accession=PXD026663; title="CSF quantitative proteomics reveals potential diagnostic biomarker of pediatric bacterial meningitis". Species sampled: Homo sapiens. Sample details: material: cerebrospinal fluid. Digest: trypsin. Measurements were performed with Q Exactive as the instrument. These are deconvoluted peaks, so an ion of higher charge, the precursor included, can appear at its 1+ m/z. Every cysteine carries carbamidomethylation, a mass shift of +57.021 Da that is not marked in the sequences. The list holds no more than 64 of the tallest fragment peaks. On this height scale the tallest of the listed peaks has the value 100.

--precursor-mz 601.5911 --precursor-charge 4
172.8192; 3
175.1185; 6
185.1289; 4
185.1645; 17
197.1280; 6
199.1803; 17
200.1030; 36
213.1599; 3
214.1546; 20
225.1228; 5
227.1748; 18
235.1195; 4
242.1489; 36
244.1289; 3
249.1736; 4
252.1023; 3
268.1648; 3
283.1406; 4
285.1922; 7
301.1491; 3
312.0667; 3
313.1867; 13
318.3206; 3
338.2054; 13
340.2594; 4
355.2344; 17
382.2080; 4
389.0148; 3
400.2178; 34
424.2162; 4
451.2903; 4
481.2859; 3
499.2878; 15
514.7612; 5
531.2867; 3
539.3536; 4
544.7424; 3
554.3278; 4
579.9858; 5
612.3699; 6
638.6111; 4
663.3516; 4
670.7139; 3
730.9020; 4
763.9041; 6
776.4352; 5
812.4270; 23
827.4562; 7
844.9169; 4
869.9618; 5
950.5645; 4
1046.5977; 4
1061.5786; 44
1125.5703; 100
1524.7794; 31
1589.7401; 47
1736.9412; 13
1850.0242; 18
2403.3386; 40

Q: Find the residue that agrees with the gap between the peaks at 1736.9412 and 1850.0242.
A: A residue mass of 113.0841, that of leucine or isoleucine (L/I), matches the observed gap of 113.0830.

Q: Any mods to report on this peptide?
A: Yes, record oxidation on M19.

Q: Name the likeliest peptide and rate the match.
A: {"AGALQLLLVGDKVPHDLDM[Oxidation]LLR": 0.99}

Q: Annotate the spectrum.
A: y9 (1125.5703) | y9-CH4SO (1061.5786) | precursor (2403.3386) | internal GAL (242.1489) | b3 (200.1030) | internal VGDK (400.2178) | y13 (1524.7794) | y14^2+ (812.4270) | y16 (1850.0242) | internal LQL (355.2344) | y15 (1736.9412) | b4 (313.1867) | y7-CH4SO (827.4562) | a4 (285.1922) | y1 (175.1185) | y6 (776.4352) | y8^2+ (514.7612) | y5 (663.3516) | b6 (554.3278) | internal LLL (340.2594) | b5-NH3 (424.2162) | internal GDK (301.1491)

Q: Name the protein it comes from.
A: Phospholipid transfer protein (PLTP, P55058), residues 283 to 304.

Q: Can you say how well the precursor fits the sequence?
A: The m/z should be 601.5912 in theory, so the error is -0.1 ppm.

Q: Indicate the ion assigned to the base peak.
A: The identity of the m/z 1125.5703 peak is y9: the last 9 residues (PHDLDMLLR), charge 1+.

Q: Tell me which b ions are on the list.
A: b3, b4 and b6.